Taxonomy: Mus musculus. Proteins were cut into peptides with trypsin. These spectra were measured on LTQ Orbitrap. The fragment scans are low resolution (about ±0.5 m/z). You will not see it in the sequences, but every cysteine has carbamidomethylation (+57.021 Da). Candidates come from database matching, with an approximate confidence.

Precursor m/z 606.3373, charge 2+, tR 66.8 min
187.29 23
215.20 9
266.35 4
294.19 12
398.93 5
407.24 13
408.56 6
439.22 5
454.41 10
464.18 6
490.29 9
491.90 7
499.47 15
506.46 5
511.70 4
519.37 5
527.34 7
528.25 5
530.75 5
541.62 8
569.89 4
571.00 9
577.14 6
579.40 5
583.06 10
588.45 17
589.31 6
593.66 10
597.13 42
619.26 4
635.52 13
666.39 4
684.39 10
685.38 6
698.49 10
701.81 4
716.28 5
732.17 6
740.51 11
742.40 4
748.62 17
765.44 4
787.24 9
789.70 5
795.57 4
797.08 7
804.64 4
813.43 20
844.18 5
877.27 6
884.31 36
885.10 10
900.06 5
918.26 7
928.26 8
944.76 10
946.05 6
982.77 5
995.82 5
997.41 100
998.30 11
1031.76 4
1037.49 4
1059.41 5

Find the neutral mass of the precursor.
1210.660 Da, from (m/z − 1.00728) × 2.

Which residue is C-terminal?
It is lysine (K).

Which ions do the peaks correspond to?
y2	266.35
y4	454.41
y6	684.39
y7	813.43
y7^2	407.24
y8	884.31
y9	997.41
y9^2	499.47
b2	215.20
b10	1059.41
y6-18	666.39
y9-18^2	490.29
b7-18	740.51
a2	187.29
precursor-18^2	597.13
y9+i	998.30

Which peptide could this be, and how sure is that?
TILAETEGMLK(+6.02)
Confidence in the match: very high, 99%

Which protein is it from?
Ribosome-binding protein 1 (Rrbp1, Q99PL5), residues 1332 to 1342.

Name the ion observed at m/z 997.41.
The ion y9 accounts for m/z 997.41: the last 9 residues (LAETEGMLK), charge 1+.

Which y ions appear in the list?
y2, y4, y6, y7, y8 and y9.

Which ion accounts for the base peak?
m/z 997.41, ion y9, the last 9 residues (LAETEGMLK), charge 1+.